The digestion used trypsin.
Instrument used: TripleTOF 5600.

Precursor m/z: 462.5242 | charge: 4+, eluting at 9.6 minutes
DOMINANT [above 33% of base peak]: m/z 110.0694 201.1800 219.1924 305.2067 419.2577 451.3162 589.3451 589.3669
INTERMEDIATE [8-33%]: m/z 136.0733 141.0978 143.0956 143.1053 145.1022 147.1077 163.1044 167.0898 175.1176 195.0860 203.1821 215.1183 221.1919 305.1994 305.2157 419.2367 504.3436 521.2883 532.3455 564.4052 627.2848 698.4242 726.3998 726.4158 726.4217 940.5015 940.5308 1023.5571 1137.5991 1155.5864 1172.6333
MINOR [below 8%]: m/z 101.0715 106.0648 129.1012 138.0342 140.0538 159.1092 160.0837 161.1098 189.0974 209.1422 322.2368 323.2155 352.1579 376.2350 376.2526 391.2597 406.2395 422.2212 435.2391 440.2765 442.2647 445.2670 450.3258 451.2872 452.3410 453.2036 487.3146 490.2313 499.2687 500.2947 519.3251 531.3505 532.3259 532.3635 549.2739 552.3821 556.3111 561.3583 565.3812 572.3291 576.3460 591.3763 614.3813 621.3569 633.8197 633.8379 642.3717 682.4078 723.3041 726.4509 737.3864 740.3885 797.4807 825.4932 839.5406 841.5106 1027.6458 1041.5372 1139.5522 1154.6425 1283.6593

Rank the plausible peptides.
[iTRAQ8plex]-NLGHVDTNQLK[iTRAQ8plex]
Chance of being right: 0.99

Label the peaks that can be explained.
451.3162 [y(1)] | 564.4052 [y(2)] | 419.2577 [b(1)] | 532.3455 [b(2)] | 589.3669 [b(3)] | 726.4217 [b(4)] | 825.4932 [b(5)] | 940.5015 [b(6)] | 521.2883 [b(7)++] | 1155.5864 [b(8)] | 1283.6593 [b(9)] | 445.2670 [y(5)-H2O++] | 621.3569 [y(8)-NH3++] | 572.3291 [b(3)-NH3] | 1023.5571 [b(7)-H2O] | 1137.5991 [b(8)-H2O] | 633.8197 [b(9)-NH3++] | 391.2597 [a(1)] | 504.3436 [a(2)] | 561.3583 [a(3)] | 698.4242 [a(4)] | 101.0715 [Imm-Q] | 110.0694 [Imm-H] | 305.2157 [tag ion]